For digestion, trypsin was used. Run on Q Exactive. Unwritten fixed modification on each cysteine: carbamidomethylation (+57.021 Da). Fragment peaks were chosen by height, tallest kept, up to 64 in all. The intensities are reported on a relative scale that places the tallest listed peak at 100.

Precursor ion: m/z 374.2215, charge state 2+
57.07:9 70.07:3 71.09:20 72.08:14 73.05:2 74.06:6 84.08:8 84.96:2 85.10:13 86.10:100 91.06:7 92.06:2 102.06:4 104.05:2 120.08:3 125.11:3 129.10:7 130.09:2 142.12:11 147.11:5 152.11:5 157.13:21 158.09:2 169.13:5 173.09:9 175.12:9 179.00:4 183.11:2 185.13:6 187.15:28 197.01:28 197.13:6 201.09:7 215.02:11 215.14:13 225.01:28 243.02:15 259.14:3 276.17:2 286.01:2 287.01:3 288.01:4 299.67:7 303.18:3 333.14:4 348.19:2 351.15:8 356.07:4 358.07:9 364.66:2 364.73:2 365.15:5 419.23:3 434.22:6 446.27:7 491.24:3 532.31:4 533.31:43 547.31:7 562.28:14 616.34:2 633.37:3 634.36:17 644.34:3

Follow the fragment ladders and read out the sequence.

Precursor at m/z 374.2215 and 2+, hence neutral mass 746.428 Da.

y series (read from the C-terminus; start 19.018, water plus a proton):
y1 175.12: +156.10 = R
y2 276.17: +101.05 = T
y4 446.27: +170.10 = perhaps A + V, or G + L/I (order unknown)
y5 533.31: +87.04 = S
y6 634.36: +101.05 = T
Step from the last y ion to MH+: 113.08 = L/I

Combined: LTS<gap 170.10>TR. These steps give only the mass of each gap. L stands for leucine or isoleucine, which have the same mass.

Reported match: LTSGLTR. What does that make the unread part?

Gap 170.10 -> GL (170.106)
Its calculated mass is 746.429 Da, and the precursor gives 746.428.

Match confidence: 99%
Peak identities:
  175.12 y1
  276.17 y2
  446.27 y4
  533.31 y5
  634.36 y6
  215.14 b2
  158.09 y1-NH3
  259.14 y2-NH3
  616.34 y6-H2O
  197.13 b2-H2O
  187.15 a2
  74.06 imm T
  86.10 imm L/I